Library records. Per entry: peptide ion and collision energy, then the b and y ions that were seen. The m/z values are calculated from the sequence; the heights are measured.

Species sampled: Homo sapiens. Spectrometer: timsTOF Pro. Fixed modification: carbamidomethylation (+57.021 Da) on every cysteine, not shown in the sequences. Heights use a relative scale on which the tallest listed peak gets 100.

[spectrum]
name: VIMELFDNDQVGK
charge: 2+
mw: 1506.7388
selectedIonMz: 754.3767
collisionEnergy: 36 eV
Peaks
picco 473.24: 52.8 b_4
picco 586.33: 59.7 b_5
picco 733.40: 71.5 b_6
picco 775.36: 32.6 y_7
picco 922.43: 18.1 y_8
picco 1035.51: 18.8 y_9
picco 1164.55: 100.0 y_10
picco 1295.59: 77.8 y_11

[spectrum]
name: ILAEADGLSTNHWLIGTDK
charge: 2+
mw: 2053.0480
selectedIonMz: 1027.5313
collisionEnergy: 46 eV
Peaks
picco 227.18: 100.0 b_2
picco 298.21: 98.2 b_3
picco 420.21: 66.1 y_4
picco 427.26: 69.6 b_4
picco 498.29: 59.8 b_5
picco 533.29: 65.2 y_5
picco 613.32: 53.6 b_6
picco 646.38: 55.4 y_6
picco 670.34: 79.4 b_7
picco 832.46: 42.0 y_7
picco 969.52: 91.9 y_8
picco 971.50: 54.4 b_10
picco 1184.61: 48.2 y_10
picco 1271.64: 51.8 y_11
picco 1556.77: 47.3 y_14

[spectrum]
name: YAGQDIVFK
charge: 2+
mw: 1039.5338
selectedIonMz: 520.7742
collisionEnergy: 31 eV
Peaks
picco 294.18: 100.0 y_2
picco 393.25: 73.3 y_3
picco 506.33: 57.0 y_4
picco 535.21: 64.3 b_5
picco 621.36: 52.1 y_5
picco 749.42: 40.6 y_6
picco 806.44: 47.9 y_7
picco 877.48: 50.3 y_8